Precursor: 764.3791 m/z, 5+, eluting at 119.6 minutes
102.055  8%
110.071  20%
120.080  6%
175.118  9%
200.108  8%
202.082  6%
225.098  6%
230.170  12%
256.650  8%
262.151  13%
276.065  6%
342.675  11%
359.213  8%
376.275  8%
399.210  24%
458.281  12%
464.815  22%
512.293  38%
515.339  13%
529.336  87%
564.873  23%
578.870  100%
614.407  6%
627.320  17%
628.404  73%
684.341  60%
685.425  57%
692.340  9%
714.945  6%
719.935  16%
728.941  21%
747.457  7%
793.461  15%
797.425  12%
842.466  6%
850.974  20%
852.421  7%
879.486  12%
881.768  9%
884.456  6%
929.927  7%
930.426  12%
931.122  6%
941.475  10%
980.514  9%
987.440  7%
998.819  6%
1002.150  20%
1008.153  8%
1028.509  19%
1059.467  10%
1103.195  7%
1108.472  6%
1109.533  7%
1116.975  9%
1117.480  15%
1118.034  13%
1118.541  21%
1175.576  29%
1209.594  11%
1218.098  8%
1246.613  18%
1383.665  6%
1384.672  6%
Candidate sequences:
1) [TMT6plex]-EVIK[TMT6plex]EVVNSEDGSDC[Carbamidomethyl]DLSHAFSGSLGDLHSR: firm, 99%
Elemental formula: C155[13C]8H259N43[15N]2O58S | Mass error: -1.0 ppm | Bonds covered: 27 of 30 | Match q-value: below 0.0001 | Observed mass: 3816.859 Da | Stretches of unproven order: I3-K4, C15-D16, L17-S18
Assigned peaks:
102.055  8% Imm-E
110.071  20% Imm-H
120.080  6% Imm-F
175.118  9% y1
200.108  8% y3²⁺
202.082  6% int(NS)
225.098  6% int(SH)
230.170  12% intact tag
256.650  8% y4²⁺
262.151  13% y2
276.065  6% int(DC[Carbamidomethyl])
342.675  11% y6²⁺
359.213  8% b1
376.275  8% n/a
399.210  24% y3
458.281  12% b2
464.815  22% b4²⁺
512.293  38% y4
515.339  13% n/a
529.336  87% b5²⁺
564.873  23% n/a
578.870  100% b6²⁺
614.407  6% n/a
627.320  17% y5
628.404  73% b7²⁺
684.341  60% y6
685.425  57% b8²⁺
692.340  9% y13²⁺
714.945  6% n/a
719.935  16% b9-H2O²⁺
728.941  21% b9²⁺
747.457  7% n/a
793.461  15% b10²⁺
797.425  12% y7
842.466  6% b11-NH3²⁺
850.974  20% b11²⁺
852.421  7% n/a
879.486  12% b12²⁺
881.768  9% b20³⁺
884.456  6% y8
929.927  7% y17²⁺
930.426  12% y17²⁺+i
931.122  6% n/a
941.475  10% y9
980.514  9% b14²⁺
987.440  7% y18²⁺
998.819  6% n/a
1002.150  20% n/a
1008.153  8% n/a
1028.509  19% y10
1059.467  10% y20²⁺
1103.195  7% n/a
1108.472  6% y21-NH3²⁺
1109.533  7% b16-NH3²⁺
1116.975  9% y21²⁺
1117.480  15% y21²⁺+i
1118.034  13% b16²⁺
1118.541  21% b16²⁺+i
1175.576  29% y11
1209.594  11% b18-NH3²⁺
1218.098  8% b18²⁺
1246.613  18% y12
1383.665  6% y13
1384.672  6% y13+i

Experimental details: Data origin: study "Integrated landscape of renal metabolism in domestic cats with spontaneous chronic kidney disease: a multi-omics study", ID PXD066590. Species of origin: Felis catus. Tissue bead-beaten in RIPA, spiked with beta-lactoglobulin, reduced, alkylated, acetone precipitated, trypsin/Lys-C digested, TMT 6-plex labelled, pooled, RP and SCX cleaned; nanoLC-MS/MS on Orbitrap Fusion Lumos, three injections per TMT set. Conditions of this sample: material: kidney medulla. Enzyme: trypsin. MS used: Orbitrap Fusion Lumos.